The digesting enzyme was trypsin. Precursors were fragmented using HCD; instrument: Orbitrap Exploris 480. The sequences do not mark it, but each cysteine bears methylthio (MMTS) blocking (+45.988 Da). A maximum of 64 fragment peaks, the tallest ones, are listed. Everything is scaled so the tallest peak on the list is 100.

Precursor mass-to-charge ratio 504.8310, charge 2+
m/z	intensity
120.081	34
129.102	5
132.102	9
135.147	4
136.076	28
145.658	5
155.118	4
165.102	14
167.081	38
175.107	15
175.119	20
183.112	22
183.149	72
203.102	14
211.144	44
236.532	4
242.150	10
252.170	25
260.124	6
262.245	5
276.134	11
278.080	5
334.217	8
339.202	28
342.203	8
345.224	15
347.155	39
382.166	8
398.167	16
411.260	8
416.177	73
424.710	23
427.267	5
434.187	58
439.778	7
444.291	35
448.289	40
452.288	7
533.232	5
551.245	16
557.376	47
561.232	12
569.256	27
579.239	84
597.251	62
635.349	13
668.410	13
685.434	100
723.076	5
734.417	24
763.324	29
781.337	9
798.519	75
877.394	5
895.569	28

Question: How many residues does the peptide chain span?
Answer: 9 residues long.

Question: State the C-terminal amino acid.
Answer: Arginine, i.e. R.

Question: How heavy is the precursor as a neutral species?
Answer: M = (m/z − 1.00728) × 2 = 1007.647 Da.

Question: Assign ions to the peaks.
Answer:
- y1+, 175.119
- y3+, 345.224
- y4+, 444.291
- y5+, 557.376
- y6+, 685.434
- y7+, 798.519
- y8+, 895.569
- y8++, 448.289
- b2+, 211.144
- b4+, 452.288
- y4-NH3+, 427.267
- y6-NH3+, 668.410
- y8-NH3++, 439.778
- a2+, 183.149
- int. PLQ, 339.202

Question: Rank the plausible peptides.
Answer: LPLQIVGLR (99%)

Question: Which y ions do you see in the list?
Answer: y1, y3, y4, y5, y6, y7 and y8.

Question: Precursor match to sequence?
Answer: m/z (calc) = 504.8319; error = -1.7 ppm.

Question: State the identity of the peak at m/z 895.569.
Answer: mz=895.569; ion=y8+; description=the last 8 residues (PLQIVGLR), charge 1+

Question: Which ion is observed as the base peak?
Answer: The ion observed at m/z 685.434 is y6+. It represents the last 6 residues (QIVGLR), charge 1+.